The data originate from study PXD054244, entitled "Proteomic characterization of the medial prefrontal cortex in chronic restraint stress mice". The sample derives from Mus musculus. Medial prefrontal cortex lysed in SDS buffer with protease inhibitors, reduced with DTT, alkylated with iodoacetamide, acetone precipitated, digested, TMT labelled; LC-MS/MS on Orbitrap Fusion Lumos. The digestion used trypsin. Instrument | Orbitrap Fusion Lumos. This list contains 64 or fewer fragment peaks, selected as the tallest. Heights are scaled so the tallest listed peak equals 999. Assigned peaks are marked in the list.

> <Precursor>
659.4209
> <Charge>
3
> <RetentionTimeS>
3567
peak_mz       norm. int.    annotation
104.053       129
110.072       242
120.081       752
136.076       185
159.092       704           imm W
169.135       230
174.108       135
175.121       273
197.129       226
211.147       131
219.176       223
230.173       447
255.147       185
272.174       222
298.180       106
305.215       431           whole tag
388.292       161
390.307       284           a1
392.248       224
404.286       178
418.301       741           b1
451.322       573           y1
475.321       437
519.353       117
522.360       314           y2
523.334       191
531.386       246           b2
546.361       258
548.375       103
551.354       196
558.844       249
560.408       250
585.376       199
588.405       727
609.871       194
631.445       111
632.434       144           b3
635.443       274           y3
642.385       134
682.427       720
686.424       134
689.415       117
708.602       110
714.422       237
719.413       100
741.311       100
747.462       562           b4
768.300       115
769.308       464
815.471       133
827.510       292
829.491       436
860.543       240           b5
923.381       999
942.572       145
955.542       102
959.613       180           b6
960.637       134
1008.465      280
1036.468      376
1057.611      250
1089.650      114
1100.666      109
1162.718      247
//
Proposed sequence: [TMTpro]-ILTDIVWPVIAK[TMTpro] (secure)
Modified residues: a TMTpro tag on the N-terminus and a TMTpro tag on K12
Elemental formula: C83[13C]14H160N16[15N]4O22
Theoretical neutral mass: 1975.2367 Da
Share of listed intensity explained: 27%
Bonds covered: 9 of 11
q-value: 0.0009
Source protein: Bifunctional coenzyme A synthase (Coasy, Q9DBL7)
Order taken from the database: W7-V9